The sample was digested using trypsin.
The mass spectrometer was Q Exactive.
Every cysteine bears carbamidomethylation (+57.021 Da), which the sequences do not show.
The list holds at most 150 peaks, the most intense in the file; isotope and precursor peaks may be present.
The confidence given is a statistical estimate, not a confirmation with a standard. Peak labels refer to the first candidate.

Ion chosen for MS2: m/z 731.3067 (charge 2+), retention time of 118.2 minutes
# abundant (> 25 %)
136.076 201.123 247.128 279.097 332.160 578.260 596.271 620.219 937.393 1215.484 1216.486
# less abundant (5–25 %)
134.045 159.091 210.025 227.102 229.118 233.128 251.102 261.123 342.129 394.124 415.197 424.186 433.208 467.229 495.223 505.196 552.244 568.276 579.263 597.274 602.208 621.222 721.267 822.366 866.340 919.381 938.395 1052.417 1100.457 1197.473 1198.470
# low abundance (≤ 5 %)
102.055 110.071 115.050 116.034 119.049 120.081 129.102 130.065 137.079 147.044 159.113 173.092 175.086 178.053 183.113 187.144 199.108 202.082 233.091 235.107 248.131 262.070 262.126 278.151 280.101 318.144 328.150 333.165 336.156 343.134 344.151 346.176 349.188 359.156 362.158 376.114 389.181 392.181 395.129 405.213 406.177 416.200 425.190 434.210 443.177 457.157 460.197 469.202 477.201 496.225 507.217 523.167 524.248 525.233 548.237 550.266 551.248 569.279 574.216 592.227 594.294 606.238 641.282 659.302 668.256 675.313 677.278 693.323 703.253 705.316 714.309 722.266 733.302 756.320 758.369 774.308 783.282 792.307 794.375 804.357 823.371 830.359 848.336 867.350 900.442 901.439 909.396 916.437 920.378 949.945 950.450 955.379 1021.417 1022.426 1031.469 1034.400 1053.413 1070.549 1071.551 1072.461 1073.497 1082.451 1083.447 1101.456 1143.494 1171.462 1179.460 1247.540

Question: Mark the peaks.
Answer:
134.045 → y1
247.128 → y2
362.158 → y3
866.340 → y7
261.123 → b2
424.186 → b3
495.223 → b4
596.271 → b5
693.323 → b6
822.366 → b7
937.393 → b8
1100.457 → b9
1215.484 → b10
116.034 → y1-H2O
229.118 → y2-H2O
848.336 → y7-H2O
406.177 → b3-H2O
578.260 → b5-H2O
675.313 → b6-H2O
804.357 → b7-H2O
919.381 → b8-H2O
1082.451 → b9-H2O
1197.473 → b10-H2O
233.128 → a2
467.229 → a4
568.276 → a5
794.375 → a7
909.396 → a8
1072.461 → a9
173.092 → int AT
199.108 → int TP
227.102 → int PE
235.107 → int YA
251.102 → int DY-CO
279.097 → int DY
318.144 → int YAT-H2O
328.150 → int TPE
332.160 → int PYA
336.156 → int YAT
342.129 → int PED
392.181 → int YDL
394.124 → int DYD
433.208 → int PYAT
443.177 → int TPED
505.196 → int PEDY
523.167 → int EDYD
620.219 → int PEDYD
659.302 → int PYATPE
733.302 → int PEDYDL
102.055 → E immonium
136.076 → Y immonium
137.079 → Y immonium 13C
248.131 → y2 13C
262.126 → b2 13C
280.101 → int DY 13C
333.165 → int PYA 13C
343.134 → int PED 13C
395.129 → int DYD 13C
425.190 → b3 13C
434.210 → int PYAT 13C
496.225 → b4 13C
569.279 → a5 13C
579.263 → b5-H2O 13C
597.274 → b5 13C
621.222 → int PEDYD 13C
823.371 → b7 13C
867.350 → y7 13C
920.378 → b8-H2O 13C
938.395 → b8 13C
1083.447 → b9-H2O 13C
1101.456 → b9 13C
1198.470 → b10-H2O 13C
1216.486 → b10 13C

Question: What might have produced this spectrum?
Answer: YPYATPEDYDLD
How sure: 0.90
Not ruled out: PYYATPEDYDLD (0.05)
These differ by one swap of neighbours.

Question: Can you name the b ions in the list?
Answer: b2, b3, b4, b5, b6, b7, b8, b9 and b10.

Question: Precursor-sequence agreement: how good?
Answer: The computed m/z is 731.3065; the error is therefore +0.3 ppm.

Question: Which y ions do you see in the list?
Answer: y1, y2, y3 and y7.

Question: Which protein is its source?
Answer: NAD(P)H-quinone oxidoreductase subunit L, chloroplastic (ndhL, Q9CAC5), residues 180 to 191.